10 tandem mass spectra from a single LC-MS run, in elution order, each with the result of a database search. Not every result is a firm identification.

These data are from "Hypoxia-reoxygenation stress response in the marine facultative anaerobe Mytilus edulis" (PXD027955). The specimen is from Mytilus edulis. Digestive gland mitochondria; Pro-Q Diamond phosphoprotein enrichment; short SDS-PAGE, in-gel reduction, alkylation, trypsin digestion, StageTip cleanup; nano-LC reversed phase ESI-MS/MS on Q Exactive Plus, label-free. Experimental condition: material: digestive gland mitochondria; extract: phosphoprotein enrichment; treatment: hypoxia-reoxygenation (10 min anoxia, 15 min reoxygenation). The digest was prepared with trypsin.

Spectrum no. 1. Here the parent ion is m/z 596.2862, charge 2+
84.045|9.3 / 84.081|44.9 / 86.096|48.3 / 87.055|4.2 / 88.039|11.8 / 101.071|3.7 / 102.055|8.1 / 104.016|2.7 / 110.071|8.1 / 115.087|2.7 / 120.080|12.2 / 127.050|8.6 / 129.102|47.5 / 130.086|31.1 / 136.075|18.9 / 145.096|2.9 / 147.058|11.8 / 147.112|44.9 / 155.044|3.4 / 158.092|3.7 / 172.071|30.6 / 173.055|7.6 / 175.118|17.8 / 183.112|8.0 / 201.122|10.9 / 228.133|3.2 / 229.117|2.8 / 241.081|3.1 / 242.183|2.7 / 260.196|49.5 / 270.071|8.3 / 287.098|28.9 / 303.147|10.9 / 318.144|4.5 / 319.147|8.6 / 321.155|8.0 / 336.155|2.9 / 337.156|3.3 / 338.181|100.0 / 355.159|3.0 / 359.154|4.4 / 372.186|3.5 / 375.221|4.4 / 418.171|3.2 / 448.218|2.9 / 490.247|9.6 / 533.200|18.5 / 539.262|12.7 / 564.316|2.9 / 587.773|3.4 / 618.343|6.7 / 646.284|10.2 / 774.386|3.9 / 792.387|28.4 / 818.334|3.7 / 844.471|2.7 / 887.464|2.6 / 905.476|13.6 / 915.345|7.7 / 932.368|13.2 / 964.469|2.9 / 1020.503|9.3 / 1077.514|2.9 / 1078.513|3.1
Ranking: {"NGDIC(pam)KDDLK": "high, 90%"}
Modified residues: propionamide on C5; Explained intensity: 65%
Marked peaks:
147.112,y1
260.196,y2
375.221,y3
490.247,y4
618.343,y5
792.387,y6
905.476,y7
1020.503,y8
1077.514,y9
539.262,y9^2
172.071,b2
287.098,b3
932.368,b8
129.102,y1-H2O
130.086,y1-NH3
242.183,y2-H2O
774.386,y6-H2O
887.464,y7-H2O
155.044,b2-NH3
270.071,b3-NH3
915.345,b8-NH3
87.055,a1
587.773,p-NH3^2
173.055,int. GD
201.122,int. DI-CO
229.117,int. DI
303.147,int. C(pam)K
359.154,int. KDD
418.171,int. C(pam)KD
533.200,int. C(pam)KDD
84.081,immonium K-NH3
86.096,immonium L/I
88.039,immonium D
1078.513,y9 13C

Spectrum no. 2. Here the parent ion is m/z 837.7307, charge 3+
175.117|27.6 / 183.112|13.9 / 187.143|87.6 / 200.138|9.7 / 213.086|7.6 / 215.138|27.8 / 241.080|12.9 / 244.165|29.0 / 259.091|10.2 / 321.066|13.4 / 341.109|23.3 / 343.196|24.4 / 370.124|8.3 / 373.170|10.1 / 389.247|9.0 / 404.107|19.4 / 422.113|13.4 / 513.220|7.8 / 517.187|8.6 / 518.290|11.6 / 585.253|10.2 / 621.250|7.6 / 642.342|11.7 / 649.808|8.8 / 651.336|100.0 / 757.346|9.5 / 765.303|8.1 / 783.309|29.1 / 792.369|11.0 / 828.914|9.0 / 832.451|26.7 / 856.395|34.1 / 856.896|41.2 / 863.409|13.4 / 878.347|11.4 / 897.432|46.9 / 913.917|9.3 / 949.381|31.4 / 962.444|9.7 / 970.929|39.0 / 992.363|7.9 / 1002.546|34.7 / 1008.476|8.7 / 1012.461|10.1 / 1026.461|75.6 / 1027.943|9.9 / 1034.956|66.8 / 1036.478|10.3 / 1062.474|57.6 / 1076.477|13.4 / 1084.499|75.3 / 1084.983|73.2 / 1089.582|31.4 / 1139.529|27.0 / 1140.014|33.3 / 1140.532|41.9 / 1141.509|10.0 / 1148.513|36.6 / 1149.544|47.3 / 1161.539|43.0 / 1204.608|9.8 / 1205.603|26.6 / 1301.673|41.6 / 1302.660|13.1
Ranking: {"TLQVQNDQASQREDSYEETIR at M+1": "very high, 99%"}
Modified residues: none; Explained intensity: 44%
Marked peaks:
175.117,y1
389.247,y3
518.290,y4
897.432,y7
1012.461,y8
1141.509,y9
792.369,y13^2
856.395,y14^2
913.917,y15^2
970.929,y16^2
1034.956,y17^2
1084.499,y18^2
1148.513,y19^2
215.138,b2
343.196,b3
1026.461,y17-NH3^2
1139.529,y19-H2O^2
1140.014,y19-NH3^2
187.143,a2
241.080,int. EE-H2O
259.091,int. EE
856.896,y14^2 13C

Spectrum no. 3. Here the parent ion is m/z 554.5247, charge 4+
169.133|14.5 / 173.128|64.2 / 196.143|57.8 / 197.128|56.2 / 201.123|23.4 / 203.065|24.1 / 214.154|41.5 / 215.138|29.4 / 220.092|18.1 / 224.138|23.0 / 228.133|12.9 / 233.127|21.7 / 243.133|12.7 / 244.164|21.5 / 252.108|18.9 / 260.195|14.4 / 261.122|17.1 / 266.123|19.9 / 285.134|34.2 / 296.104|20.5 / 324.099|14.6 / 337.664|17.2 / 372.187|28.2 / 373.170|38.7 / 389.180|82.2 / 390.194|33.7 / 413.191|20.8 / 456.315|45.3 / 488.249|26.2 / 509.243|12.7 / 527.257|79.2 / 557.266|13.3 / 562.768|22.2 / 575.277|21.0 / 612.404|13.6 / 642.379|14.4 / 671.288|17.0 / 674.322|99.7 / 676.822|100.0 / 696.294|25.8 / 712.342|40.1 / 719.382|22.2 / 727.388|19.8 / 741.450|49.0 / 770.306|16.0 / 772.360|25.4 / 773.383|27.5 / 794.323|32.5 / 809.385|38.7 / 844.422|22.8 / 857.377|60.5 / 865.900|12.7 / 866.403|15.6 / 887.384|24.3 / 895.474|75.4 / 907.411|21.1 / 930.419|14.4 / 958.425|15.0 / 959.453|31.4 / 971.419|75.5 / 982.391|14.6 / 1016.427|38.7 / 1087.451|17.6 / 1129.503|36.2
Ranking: {"QILEDNDRGTIDAVFHQDK at M+1": "high, 90%"}
Modified residues: none; Explained intensity: 37%
Marked peaks:
390.194,y3
527.257,y4
674.322,y5
337.664,y5^2
773.383,y6
844.422,y7
959.453,y8
865.900,y15^2
930.419,y16^2
372.187,y3-H2O
373.170,y3-NH3
509.243,y4-H2O
857.377,y15-NH3^2
224.138,b2-H2O
562.768,b10-H2O^2
676.822,b12-H2O^2
712.342,b13-H2O^2
214.154,a2
413.191,int. FHQ
866.403,y15^2 13C

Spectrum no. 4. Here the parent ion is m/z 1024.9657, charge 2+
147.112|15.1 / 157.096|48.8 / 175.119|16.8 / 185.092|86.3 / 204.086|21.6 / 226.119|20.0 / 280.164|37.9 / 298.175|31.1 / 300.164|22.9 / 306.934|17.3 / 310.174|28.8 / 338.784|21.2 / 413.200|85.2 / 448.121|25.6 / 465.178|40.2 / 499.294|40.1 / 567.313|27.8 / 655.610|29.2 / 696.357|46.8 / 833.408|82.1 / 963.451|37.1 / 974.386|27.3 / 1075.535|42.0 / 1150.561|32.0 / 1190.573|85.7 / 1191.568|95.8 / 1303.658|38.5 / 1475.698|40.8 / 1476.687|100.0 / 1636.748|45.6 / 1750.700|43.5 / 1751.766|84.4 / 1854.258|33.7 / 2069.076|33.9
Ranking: {"SPLDC(cam)GDIDIEHESGIYK at M+1": "very high, 99%"}
Modified residues: carbamidomethylation on C5; Explained intensity: 53%
Marked peaks:
147.112,y1
310.174,y2
567.313,y5
696.357,y6
833.408,y7
1075.535,y9
1190.573,y10
1303.658,y11
1475.698,y13
185.092,b2
298.175,b3
413.200,b4
280.164,b3-H2O
157.096,a2
1191.568,y10 13C

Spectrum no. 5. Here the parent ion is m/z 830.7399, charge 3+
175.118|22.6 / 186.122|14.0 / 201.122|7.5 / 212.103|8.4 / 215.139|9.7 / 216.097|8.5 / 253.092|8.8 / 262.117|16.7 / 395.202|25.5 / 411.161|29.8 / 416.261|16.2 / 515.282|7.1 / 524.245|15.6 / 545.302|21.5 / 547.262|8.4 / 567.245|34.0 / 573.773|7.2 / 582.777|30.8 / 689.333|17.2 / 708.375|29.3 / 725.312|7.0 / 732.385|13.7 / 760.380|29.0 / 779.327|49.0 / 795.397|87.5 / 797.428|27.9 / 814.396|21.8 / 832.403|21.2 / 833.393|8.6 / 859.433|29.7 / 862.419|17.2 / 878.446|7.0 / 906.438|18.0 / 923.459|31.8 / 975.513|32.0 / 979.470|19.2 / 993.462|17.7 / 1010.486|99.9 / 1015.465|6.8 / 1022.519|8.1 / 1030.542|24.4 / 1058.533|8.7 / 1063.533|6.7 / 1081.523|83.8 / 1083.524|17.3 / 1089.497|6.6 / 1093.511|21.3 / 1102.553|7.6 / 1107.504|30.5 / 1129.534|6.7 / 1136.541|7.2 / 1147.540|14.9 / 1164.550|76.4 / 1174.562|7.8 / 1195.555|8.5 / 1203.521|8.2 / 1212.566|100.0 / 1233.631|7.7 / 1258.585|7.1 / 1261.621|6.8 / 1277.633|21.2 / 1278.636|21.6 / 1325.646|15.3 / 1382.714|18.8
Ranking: {"KLGTDESTFNAIMASQSYEQLR at M+1": "very high, 99%"}
Modified residues: none; Explained intensity: 55%
Marked peaks:
175.118,y1
416.261,y3
545.302,y4
795.397,y6
923.459,y7
1010.486,y8
1081.523,y9
1212.566,y10
1325.646,y11
515.282,b5
832.403,b8
979.470,b9
1093.511,b10
547.262,b10^2
1164.550,b11
582.777,b11^2
1277.633,b12
993.462,y8-NH3
814.396,b8-H2O
573.773,b11-H2O^2
216.097,int. SQ
262.117,int. FN
1278.636,b12 13C

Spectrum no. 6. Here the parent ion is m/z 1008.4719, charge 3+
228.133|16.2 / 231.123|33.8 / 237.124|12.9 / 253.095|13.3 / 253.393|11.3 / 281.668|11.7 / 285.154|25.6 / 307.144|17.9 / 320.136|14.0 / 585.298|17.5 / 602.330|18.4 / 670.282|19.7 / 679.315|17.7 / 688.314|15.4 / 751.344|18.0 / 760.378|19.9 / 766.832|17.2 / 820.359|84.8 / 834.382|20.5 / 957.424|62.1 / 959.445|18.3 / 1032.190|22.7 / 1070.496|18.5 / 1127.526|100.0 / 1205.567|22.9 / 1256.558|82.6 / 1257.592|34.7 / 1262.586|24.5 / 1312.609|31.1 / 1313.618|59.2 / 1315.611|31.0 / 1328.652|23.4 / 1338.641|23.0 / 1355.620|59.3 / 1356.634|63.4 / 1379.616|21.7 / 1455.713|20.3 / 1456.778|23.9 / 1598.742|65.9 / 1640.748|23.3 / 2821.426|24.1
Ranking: {"KHEAFFSDLDAYGSVVEGLHDQAQAC(cam)K at M+1": "high, 90%"}
Modified residues: carbamidomethylation on C26; Explained intensity: 51%
Marked peaks:
307.144,y2
820.359,y7
957.424,y8
1070.496,y9
1127.526,y10
1256.558,y11
1355.620,y12
1598.742,y15
1205.567,y22^2
760.378,b6
834.382,b15^2
688.314,y6-NH3
253.095,int. HD
1356.634,y12 13C

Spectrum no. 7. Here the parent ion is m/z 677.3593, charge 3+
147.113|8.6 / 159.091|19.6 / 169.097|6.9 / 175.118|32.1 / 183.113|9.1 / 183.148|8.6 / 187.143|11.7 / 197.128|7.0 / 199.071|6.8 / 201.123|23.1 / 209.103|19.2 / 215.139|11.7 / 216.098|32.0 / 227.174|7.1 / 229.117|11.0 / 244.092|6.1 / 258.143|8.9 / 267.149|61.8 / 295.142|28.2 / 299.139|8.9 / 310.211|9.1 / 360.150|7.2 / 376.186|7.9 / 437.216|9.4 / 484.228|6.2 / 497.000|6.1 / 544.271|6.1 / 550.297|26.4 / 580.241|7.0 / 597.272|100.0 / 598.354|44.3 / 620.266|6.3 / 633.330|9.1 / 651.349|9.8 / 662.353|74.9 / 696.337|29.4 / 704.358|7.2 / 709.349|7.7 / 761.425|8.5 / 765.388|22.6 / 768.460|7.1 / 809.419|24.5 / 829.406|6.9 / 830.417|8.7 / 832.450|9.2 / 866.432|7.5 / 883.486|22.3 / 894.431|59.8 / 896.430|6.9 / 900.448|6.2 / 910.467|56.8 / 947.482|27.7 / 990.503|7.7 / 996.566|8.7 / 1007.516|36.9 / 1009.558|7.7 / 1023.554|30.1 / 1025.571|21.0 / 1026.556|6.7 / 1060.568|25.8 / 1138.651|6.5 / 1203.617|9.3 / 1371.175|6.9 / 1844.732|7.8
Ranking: {"HALDLTNELLTLVP(ox)GHDR": "moderate, 75%", "other": "very low, 25%"}
Marked peaks:
175.118,y1
484.228,y4
597.272,y5
299.139,y5^2
696.337,y6
809.419,y7
910.467,y8
1023.554,y9
209.103,b2
437.216,b4
550.297,b5
651.349,b6
765.388,b7
894.431,b8
1007.516,b9
580.241,y5-NH3
633.330,b6-H2O
1203.617,b11-H2O
866.432,a8
187.143,int. LT-CO
197.128,int. LT-H2O
201.123,int. LD-CO
215.139,int. LT
216.098,int. TN
227.174,int. LL
229.117,int. LD
244.092,int. NE

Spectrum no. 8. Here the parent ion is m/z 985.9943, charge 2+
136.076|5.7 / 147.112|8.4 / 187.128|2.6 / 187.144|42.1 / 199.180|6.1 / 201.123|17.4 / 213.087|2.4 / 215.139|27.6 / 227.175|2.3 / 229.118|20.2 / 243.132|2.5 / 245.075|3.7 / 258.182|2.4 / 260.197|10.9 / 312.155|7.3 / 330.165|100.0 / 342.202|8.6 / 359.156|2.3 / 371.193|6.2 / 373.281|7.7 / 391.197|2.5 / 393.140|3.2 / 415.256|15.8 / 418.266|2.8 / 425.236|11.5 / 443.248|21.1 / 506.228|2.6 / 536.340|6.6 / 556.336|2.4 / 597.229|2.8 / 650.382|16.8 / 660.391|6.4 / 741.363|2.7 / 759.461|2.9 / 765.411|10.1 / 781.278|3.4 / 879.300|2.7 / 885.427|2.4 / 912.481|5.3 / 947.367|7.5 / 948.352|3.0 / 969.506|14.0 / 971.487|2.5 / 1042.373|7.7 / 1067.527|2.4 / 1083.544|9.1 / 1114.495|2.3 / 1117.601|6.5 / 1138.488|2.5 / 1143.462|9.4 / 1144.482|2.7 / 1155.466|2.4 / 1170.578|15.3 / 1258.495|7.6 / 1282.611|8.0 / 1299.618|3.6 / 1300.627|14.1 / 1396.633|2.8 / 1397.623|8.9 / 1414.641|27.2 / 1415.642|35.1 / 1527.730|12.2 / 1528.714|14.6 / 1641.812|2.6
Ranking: {"TLDLIDESNGFDNYILK at M+1": "very high, 99%"}
Modified residues: none; Explained intensity: 80%
Marked peaks:
147.112,y1
260.197,y2
373.281,y3
536.340,y4
650.382,y5
765.411,y6
912.481,y7
969.506,y8
1083.544,y9
1170.578,y10
1299.618,y11
1414.641,y12
1527.730,y13
215.139,b2
330.165,b3
443.248,b4
556.336,b5
1396.633,y12-H2O
1397.623,y12-NH3
312.155,b3-H2O
425.236,b4-H2O
187.144,a2
415.256,a4
199.180,int. LI-CO
201.123,int. LD-CO
227.175,int. LI
229.118,int. LD
245.075,int. DE
342.202,int. LDL
391.197,int. NYI
393.140,int. DNY
136.076,immonium Y
1300.627,y11 13C
1415.642,y12 13C

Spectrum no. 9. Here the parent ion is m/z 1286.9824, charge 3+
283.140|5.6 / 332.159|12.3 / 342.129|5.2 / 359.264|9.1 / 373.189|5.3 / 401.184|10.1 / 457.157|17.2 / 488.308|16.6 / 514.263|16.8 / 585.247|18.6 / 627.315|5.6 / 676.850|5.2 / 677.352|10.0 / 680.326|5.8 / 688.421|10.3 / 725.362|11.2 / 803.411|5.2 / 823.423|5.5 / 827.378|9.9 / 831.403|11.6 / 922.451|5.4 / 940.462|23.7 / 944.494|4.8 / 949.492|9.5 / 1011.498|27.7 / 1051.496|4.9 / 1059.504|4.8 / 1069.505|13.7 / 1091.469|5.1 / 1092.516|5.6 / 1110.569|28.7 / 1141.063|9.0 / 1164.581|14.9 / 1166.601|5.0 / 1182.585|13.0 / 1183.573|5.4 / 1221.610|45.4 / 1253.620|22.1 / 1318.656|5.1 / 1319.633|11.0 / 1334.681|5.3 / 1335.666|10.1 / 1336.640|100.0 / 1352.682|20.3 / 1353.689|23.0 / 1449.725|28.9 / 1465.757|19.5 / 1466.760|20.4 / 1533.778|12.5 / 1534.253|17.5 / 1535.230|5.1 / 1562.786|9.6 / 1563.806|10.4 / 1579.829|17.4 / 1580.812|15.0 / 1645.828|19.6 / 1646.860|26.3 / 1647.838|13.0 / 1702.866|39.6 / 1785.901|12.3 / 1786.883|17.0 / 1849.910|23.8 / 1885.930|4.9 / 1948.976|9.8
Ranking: {"ELPDEDKIELAVINPAYVM(ox)GPVIN(deam)GSQC(cam)TSLEIVK": "very high, 98%"}
Modified residues: oxidation on M19, deamidation on N24 and carbamidomethylation on C28; Explained intensity: 71%
Marked peaks:
359.264,y3
488.308,y4
688.421,y6
949.492,y8
1164.581,y10
1221.610,y11
1336.640,y12
1449.725,y13
725.362,y13^2
1645.828,y15
823.423,y15^2
1702.866,y16
1849.910,y17
1948.976,y18
1580.812,y29^2
827.378,b7
940.462,b8
1069.505,b9
1182.585,b10
1253.620,b11
627.315,b11^2
1352.682,b12
676.850,b12^2
1465.757,b13
1579.829,b14
1785.901,y17-CH4SO
922.451,b8-H2O
1051.496,b9-H2O
1334.681,b12-H2O
1335.666,b12-NH3
1562.786,b14-NH3
283.140,int. NPA
332.159,int. PAY
342.129,int. PDE
401.184,int. VM(ox)GP
457.157,int. PDED
585.247,int. PDEDK
1353.689,b12 13C
1466.760,b13 13C

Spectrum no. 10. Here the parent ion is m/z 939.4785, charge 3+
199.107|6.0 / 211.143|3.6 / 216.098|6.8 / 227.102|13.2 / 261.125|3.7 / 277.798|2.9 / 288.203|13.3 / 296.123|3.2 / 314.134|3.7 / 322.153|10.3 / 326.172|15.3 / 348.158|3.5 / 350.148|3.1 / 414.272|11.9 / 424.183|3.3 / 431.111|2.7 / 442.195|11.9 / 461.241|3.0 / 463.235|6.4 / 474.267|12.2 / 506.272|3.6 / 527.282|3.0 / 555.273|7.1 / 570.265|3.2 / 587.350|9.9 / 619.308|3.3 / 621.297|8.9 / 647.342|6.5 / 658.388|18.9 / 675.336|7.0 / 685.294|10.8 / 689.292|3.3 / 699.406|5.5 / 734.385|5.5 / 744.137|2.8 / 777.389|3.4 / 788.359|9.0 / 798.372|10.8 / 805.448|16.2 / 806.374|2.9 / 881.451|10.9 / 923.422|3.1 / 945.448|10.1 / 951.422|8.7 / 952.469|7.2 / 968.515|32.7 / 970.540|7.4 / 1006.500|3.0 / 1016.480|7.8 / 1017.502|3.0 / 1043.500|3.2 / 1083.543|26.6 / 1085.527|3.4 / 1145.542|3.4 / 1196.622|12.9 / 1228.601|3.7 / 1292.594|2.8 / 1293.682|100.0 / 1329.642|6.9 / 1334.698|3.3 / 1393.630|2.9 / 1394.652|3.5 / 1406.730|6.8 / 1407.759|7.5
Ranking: {"WYLENVYPESQLPLDYFALGEIR at M+1": "moderate, 75%", "WYLENVYPESQ(deam)LPLDYFALGEIR": "very low, 10%", "other": "very low, 15%"}
Marked peaks under the best match:
288.203,y2
474.267,y4
587.350,y5
658.388,y6
805.448,y7
968.515,y8
1083.543,y9
1196.622,y10
1293.682,y11
647.342,y11^2
350.148,b2
463.235,b3
689.292,b5-NH3
788.359,b6-NH3
951.422,b7-NH3
322.153,a2
199.107,int. PE-CO
211.143,int. LP
216.098,int. SQ
227.102,int. PE
296.123,int. PES-H2O
314.134,int. PES
326.172,int. PLD
442.195,int. PESQ
555.273,int. PESQL